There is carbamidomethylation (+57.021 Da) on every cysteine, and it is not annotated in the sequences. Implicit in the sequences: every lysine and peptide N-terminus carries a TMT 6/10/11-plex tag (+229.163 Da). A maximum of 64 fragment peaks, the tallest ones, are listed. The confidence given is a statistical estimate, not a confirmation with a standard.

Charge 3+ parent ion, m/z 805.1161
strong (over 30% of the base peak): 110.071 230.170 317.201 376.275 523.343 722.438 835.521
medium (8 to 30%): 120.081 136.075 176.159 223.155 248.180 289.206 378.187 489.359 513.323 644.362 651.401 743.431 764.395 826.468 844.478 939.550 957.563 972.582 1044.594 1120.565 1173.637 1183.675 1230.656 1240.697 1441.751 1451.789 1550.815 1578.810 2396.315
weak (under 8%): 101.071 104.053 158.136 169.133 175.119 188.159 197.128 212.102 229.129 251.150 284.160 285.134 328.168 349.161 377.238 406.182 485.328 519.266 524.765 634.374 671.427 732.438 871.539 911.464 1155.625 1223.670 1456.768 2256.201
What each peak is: 722.438: y4, 110.071: immonium H, 230.170: cleaved tag, 376.275: y1, 317.201: b1, 835.521: y5, 523.343: y2, 743.431: b5, 644.362: b4, 844.478: b6, 651.401: y3, 1550.815: a13, 1240.697: y9, 826.468: b6-18, 513.323: b3, 972.582: y6, 957.563: b7, 289.206: a1, 1230.656: b10, 1578.810: b13, 1044.594: b8, 1173.637: b9, 1441.751: b12, 223.155: internal HI-28, 939.550: b7-18, 120.081: immonium F, 1183.675: y8, 251.150: internal HI, 197.128: internal PV, 1155.625: b9-18, 349.161: internal PNH, 1223.670: y9-17, 212.102: internal PN, 328.168: internal PVM, 634.374: y3-17, 1456.768: y11, 101.071: immonium Q, 406.182: internal GPNH, 169.133: internal PV-28, 485.328: a3, 104.053: immonium M
Interpretation: SPVMVTLSEGPNHIAQFK (confidence 99%)
Mods: only the fixed ones; Elemental formula: C103[13C]8H179N25[15N]2O30S; Monoisotopic mass: 2412.3241 Da; Share of listed intensity explained: 82%; Backbone bonds with an ion: 15 of 17; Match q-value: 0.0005; Observed mass: 2412.326 Da; Residues whose order the peaks leave open: P2-V3, P11-N12

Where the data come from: The sample analysed here came from Nematostella vectensis. Experimental condition: material: decellularized mesoglea (extracellular matrix). The peptides come from proteins digested with trypsin. Instrument: Q Exactive.